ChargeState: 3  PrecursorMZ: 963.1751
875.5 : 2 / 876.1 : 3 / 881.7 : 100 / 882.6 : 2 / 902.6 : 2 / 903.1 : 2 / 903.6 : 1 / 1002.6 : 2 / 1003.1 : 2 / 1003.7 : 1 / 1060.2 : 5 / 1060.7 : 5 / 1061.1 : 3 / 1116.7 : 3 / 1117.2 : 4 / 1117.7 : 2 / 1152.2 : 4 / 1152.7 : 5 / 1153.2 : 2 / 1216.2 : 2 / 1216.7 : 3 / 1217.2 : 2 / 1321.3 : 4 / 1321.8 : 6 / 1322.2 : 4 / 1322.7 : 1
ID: FVPLQAIDSINGQSVEEALNRPQFSK
Confidence: 0.90
Close rivals: -
Elemental formula: C128H203N35O41
Precursor mass error: +5.5 ppm
Share of listed intensity explained: 2%
Bond coverage: 1 of 25
Organism: Bifidobacterium longum
Order not shown by the fragments: F1-L19, N20-K26
Matched peaks: y(7) (876.1)

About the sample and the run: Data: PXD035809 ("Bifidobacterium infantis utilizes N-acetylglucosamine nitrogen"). The study's record names Bifidobacterium longum subsp. infantis and Bifidobacterium longum subsp. infantis ATCC 15697 = JCM 1222 = DSM 20088. Sample conditions: strain: ATCC 15697 (UMA 272); material: cells; medium: modified MRS with L-cysteine 0.03% only; time: mid-exponential phase. The proteins had been digested by trypsin. The instrument used was Orbitrap Fusion. Fragment m/z values are accurate only to about 0.5.